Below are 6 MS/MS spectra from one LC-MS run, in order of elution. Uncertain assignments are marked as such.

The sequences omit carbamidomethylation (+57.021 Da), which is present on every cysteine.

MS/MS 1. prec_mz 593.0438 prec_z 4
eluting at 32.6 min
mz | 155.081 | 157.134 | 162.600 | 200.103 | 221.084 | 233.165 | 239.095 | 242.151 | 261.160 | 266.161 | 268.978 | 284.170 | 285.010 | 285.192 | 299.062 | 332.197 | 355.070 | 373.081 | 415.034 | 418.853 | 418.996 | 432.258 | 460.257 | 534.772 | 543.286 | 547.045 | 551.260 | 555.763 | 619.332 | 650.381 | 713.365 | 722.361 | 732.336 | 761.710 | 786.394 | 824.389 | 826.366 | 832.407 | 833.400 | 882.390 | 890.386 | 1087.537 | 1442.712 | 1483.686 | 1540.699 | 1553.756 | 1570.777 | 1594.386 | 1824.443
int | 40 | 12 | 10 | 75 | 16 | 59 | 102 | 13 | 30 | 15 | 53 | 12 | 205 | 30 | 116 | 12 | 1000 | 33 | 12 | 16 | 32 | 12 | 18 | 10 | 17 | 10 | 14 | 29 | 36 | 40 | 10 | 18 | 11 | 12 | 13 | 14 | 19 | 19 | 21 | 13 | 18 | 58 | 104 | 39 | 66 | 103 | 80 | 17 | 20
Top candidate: GAALFLQQGSSAQGPRT[+79.9663]PTHHK, highly likely
Chemical formula: C99H158N33O33P
Calculated mass: 2368.1437 Da
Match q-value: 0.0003
Interpreted peaks:
- 284.170: y2
- 619.332: y5
- 555.763: y9²⁺
- 1483.686: y13
- 1540.699: y14
- 200.103: b3
- 460.257: b5
- 266.161: y2-H2O
- 1442.712: y14-H3PO4
- 1570.777: y15-H3PO4
- 826.366: y15-NH3²⁺
- 432.258: a5

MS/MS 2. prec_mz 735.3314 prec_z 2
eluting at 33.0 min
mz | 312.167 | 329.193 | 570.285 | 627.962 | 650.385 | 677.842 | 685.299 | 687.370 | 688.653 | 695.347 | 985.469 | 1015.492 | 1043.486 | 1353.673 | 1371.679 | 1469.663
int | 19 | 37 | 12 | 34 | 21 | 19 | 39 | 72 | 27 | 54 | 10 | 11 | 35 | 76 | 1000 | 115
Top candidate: MRVNS[+79.9663]DSASLPGR, highly likely
Chemical formula: C55H97N20O23PS
Calculated mass: 1468.6494 Da
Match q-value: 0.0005
Interpreted peaks:
- 329.193: y3
- 687.370: y7
- 312.167: y3-NH3
- 985.469: y10-H3PO4
- 570.285: b5-H3PO4
- 685.299: b6-H3PO4
- 1043.486: b10-H3PO4
- 1469.663: parent

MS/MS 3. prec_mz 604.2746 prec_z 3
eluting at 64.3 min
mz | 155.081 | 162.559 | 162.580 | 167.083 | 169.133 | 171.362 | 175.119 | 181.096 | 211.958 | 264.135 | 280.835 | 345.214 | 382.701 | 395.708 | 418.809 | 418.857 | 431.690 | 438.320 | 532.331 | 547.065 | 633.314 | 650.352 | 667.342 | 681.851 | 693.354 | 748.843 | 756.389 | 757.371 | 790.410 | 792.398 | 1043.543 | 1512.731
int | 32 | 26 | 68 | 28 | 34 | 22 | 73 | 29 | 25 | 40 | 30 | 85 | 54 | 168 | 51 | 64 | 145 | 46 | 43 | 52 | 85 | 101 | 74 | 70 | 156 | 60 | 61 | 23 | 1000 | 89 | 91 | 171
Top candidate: MPS[+79.9663]EDKGPVPGFGSPTK, highly likely
Chemical formula: C76H120N19O28PS
Calculated mass: 1809.8009 Da
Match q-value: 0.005
Interpreted peaks:
- 345.214: y3
- 693.354: y7
- 790.410: y8
- 395.708: y8²⁺
- 1043.543: y11
- 155.081: int(GP)

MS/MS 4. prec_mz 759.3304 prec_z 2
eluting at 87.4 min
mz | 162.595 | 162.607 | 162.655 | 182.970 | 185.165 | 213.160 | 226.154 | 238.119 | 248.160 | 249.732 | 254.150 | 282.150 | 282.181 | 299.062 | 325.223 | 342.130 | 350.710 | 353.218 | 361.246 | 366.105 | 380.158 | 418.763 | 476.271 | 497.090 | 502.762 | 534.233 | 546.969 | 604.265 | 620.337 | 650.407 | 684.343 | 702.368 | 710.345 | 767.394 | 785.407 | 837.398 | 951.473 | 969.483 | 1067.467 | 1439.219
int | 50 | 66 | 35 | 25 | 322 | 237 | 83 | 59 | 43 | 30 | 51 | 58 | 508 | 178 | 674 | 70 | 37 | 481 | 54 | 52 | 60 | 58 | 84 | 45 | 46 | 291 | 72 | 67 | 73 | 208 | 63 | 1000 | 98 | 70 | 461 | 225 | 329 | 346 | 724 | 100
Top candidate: VIS[+79.9663]APST[+79.9663]PEDLTK, highly likely; or VIS[+79.9663]APS[+79.9663]TPEDLTK, less likely
Chemical formula: C59H102N14O28P2
Calculated mass: 1516.6463 Da
Interpreted peaks (best match):
- 248.160: y2
- 361.246: y3
- 476.271: y4
- 702.368: y6
- 1067.467: y9
- 534.233: y9²⁺
- 213.160: b2
- 380.158: b3
- 785.407: y7-H3PO4
- 969.483: y9-H3PO4
- 604.265: y11-H3PO4²⁺
- 282.181: b3-H3PO4
- 353.218: b4-H3PO4
- 185.165: a2
- 710.345: parent-H3PO4²⁺
- 342.130: int(PED)
- 366.105: int(PST[+79.9663])

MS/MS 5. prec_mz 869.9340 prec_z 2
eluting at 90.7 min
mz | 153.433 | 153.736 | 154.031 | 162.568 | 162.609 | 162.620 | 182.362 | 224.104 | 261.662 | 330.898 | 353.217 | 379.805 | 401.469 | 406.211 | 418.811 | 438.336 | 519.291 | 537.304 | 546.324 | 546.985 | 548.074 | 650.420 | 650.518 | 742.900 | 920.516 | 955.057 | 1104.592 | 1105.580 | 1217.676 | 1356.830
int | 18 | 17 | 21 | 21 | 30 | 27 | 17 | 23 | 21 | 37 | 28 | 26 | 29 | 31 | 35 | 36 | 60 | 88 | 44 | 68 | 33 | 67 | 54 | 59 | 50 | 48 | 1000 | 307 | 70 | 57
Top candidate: VGS[+79.9663]PTLPSSSLSTGLQK, more likely than not; or VGSPT[+79.9663]LPSSSLSTGLQK, less likely
Interpreted peaks (best match):
- 546.324: y5
- 920.516: y9
- 1104.592: y11
- 1217.676: y12
- 742.900: y15-H3PO4²⁺
- 537.304: b6-H3PO4

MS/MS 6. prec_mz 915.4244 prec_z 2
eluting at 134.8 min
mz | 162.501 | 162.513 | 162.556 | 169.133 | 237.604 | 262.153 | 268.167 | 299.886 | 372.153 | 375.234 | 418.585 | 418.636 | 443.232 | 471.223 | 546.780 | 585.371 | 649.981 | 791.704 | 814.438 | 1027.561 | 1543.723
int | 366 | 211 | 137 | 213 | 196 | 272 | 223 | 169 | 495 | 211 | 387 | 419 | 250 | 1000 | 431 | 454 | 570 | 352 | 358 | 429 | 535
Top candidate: [-17.0265]-QYPVAYGTQSS[+79.9663]PILSR, more likely than not; or [-17.0265]-QYPVAYGTQS[+79.9663]SPILSR, less likely
Interpreted peaks (best match):
- 262.153: y2
- 375.234: y3
- 585.371: y5
- 372.153: b3
- 471.223: b4
- 268.167: int(PVA)

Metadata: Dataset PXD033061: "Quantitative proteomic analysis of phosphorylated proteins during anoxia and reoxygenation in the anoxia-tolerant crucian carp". Organism: Carassius carassius. The study asks how protein phosphorylation in the brain and liver of the anoxia-tolerant crucian carp changes during anoxia and reoxygenation. Fish were kept 5 days in normoxia, 5 days in anoxia, or 5 days in anoxia followed by 1 day of reoxygenation, and phosphopeptides were quantified label-free. This deposit holds only brain runs. Conditions of this sample: material: brain; extract: phosphopeptides (TiO2 enrichment). Digestion enzyme: trypsin. MS used: Q Exactive.